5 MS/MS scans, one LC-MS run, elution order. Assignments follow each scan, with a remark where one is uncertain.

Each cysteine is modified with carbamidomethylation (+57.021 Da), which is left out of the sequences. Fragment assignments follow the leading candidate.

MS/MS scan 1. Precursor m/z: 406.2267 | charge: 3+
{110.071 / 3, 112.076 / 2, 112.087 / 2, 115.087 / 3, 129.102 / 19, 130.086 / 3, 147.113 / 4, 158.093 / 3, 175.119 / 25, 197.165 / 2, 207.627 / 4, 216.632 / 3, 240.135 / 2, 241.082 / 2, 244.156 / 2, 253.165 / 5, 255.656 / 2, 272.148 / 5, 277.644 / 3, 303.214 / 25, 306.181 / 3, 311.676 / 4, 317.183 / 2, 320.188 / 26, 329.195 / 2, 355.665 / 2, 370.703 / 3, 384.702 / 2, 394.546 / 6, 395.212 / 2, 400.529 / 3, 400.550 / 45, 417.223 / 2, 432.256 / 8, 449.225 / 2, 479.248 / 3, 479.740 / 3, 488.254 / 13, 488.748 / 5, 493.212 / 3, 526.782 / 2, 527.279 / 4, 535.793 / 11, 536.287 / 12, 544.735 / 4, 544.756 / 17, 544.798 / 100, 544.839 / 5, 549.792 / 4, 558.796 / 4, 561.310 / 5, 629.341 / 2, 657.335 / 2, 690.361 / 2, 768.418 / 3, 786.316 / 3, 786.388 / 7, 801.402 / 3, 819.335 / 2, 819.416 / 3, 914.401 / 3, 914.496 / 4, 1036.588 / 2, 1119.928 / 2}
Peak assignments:
y1	175.12
y2	303.21
y3	432.26
y3 2+	216.63
y1-NH3	158.09
y3-H2O 2+	207.63
y4-H2O 2+	272.15
b4-NH3 2+	255.66
b6-NH3 2+	384.70
b7-NH3 2+	449.23
parent-NH3 3+	400.55
imm. R-NH3	112.09
Ranking:
- KLREEEEKR 0.99

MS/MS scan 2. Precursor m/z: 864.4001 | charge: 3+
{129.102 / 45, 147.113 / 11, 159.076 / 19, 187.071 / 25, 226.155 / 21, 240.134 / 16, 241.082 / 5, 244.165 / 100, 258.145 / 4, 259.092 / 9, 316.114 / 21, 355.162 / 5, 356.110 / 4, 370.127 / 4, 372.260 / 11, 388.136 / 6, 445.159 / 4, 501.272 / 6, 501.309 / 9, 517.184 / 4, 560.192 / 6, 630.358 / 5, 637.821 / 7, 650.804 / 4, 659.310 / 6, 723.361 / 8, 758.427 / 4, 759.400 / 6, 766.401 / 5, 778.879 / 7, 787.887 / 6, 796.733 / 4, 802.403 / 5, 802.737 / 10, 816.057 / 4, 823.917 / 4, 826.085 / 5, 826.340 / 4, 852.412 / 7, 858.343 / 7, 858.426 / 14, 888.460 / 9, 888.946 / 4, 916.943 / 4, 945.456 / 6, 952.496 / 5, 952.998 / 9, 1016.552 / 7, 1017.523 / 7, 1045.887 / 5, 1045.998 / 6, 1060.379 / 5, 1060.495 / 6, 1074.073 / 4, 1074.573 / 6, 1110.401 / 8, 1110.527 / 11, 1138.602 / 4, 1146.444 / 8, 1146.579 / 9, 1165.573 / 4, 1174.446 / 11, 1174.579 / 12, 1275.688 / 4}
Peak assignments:
y1	147.11
y2	244.17
y3	372.26
y4	501.31
y5	630.36
y6	759.40
y10 2+	637.82
b2	187.07
b3	316.11
b4	445.16
b5	560.19
b11 2+	659.31
y1-H2O	129.10
y2-H2O	226.16
a2	159.08
int. EEE-H2O	370.13
int. EEE	388.14
int. EN[Deamidated]KK	501.27
int. EEEE	517.18
Ranking:
- DAEEN[Deamidated]KKEDKEKEEEEEEKPK 0.99

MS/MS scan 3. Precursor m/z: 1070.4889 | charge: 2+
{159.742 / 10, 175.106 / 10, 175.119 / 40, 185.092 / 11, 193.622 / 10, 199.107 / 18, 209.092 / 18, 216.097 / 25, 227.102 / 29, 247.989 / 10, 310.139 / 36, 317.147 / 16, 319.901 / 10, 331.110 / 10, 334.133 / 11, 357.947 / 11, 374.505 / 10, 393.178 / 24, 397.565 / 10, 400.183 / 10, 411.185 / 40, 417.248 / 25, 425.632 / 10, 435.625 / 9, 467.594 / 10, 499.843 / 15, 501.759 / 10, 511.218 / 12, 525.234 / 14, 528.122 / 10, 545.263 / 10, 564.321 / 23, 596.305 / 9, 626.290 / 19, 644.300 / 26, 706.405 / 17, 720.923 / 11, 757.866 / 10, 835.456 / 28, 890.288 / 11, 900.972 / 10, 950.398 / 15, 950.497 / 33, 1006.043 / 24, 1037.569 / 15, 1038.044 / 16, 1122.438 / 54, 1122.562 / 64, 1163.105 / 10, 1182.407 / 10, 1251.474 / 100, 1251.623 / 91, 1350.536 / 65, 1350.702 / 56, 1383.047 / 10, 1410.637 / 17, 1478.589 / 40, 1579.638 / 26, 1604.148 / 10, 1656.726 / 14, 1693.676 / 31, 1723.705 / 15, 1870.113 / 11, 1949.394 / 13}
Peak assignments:
y1	175.12
y3	417.25
y4	564.32
y6	706.41
y11 2+	626.29
b16	1723.71
b2-H2O	227.10
b6-H2O	644.30
Ranking:
- [Acetyl]-TTTTNTQVEGDDEAAFLER 0.60
- something unlisted 0.40

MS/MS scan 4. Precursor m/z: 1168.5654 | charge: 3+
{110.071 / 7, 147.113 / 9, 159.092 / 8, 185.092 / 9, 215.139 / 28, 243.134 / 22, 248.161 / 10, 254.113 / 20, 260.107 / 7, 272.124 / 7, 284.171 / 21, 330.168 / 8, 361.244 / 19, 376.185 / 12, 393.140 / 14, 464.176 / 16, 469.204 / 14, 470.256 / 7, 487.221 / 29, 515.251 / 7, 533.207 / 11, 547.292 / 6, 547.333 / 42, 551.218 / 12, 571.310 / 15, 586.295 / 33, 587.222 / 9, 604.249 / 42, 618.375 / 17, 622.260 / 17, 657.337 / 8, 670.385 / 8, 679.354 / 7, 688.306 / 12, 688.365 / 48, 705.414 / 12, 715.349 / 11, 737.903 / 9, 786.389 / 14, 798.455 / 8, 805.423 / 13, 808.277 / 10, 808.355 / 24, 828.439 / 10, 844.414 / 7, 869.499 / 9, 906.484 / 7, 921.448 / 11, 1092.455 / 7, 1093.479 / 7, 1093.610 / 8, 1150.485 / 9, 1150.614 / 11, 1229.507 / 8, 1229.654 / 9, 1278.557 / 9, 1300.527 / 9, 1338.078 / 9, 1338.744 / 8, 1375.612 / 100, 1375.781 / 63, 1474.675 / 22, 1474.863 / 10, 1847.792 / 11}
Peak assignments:
y1	147.11
y2	284.17
y3	470.26
b2	243.13
a2	215.14
imm. H	110.07
imm. W	159.09
Ranking:
- IEPSSSQVAEGQTLDLN[Deamidated]CVVPGQSHAQVTWHK 0.15
- IEPSSSQVAEGQ[Deamidated]TLDLNCVVPGQSHAQVTWHK 0.10
- IEPSSSQVAEGQTLDLNCVVPGQ[Deamidated]SHAQVTWHK 0.10
- IEPSSSQ[Deamidated]VAEGQTLDLNCVVPGQSHAQVTWHK 0.10
- something unlisted 0.55
Same sequence; the site is what is uncertain.

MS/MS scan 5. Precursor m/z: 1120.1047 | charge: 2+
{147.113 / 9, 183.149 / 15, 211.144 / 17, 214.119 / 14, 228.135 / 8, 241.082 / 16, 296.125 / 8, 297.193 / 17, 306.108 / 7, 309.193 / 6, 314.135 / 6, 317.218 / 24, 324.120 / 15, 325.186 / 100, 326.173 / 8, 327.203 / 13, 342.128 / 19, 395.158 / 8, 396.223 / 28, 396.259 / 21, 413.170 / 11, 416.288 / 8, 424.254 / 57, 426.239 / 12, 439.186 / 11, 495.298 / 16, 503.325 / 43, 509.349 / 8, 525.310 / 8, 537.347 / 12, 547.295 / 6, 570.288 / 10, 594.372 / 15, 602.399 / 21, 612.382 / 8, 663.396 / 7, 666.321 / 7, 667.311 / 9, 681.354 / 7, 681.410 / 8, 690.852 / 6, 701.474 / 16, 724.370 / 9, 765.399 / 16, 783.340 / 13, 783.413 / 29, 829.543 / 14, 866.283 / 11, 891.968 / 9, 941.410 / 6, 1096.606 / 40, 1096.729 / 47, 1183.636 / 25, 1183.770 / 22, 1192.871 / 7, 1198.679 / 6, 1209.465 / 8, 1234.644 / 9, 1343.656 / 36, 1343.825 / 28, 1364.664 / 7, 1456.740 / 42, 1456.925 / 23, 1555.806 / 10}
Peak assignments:
y1	147.11
y3	317.22
y4	416.29
y5	503.33
y6	602.40
y7	701.47
b5	570.29
b2-H2O	241.08
b3-H2O	342.13
b4-H2O	439.19
b6-H2O	666.32
b6-NH3	667.31
b7-H2O	765.40
Ranking:
- [Acetyl]-DTTPLNVLCSPGIQVVSVGIK 0.90

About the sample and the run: Species of origin: Homo sapiens. The sample: clinical group: histologically normal; time: adult; material: colon; extract: SDS-PAGE gel protein fractionation; method: gel fractionation, LTQ Orbitrap Elite; fraction: 07. Protein digestion was performed with trypsin. For these spectra the fragmentation method was HCD.